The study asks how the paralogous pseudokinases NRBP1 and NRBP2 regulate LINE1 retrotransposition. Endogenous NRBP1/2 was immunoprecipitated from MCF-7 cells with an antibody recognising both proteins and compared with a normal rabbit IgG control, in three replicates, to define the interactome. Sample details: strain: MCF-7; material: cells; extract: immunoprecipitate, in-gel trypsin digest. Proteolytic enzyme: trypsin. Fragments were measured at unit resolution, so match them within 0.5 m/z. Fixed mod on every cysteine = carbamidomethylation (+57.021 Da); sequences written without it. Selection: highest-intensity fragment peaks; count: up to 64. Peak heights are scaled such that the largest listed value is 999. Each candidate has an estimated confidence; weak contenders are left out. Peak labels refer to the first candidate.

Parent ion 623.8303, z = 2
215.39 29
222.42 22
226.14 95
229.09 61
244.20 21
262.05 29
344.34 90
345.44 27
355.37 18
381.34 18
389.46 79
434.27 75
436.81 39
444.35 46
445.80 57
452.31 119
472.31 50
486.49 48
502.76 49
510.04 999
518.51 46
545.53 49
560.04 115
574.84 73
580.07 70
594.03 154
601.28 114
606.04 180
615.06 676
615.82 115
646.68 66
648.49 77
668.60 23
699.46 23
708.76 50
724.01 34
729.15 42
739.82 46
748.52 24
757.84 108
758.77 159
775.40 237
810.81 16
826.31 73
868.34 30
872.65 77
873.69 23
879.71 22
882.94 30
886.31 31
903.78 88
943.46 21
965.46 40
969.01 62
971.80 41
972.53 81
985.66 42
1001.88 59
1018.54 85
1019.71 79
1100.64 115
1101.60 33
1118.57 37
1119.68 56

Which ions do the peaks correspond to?
229.09 [b2], 344.34 [b3], 389.46 [y3], 444.35 [a4], 452.31 [y7^2+], 472.31 [b4], 510.04 [y8^2+], 518.51 [y4], 601.28 [b5], 615.06 [precursor-H2O^2+], 775.40 [y6], 903.78 [y7], 1018.54 [y8], 1100.64 [b9], 1101.60 [b9 13C]

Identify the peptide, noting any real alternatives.
#1 VEDKEKELEK - almost certain

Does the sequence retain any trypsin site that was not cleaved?
2, on the C-terminal side of K4 and K6.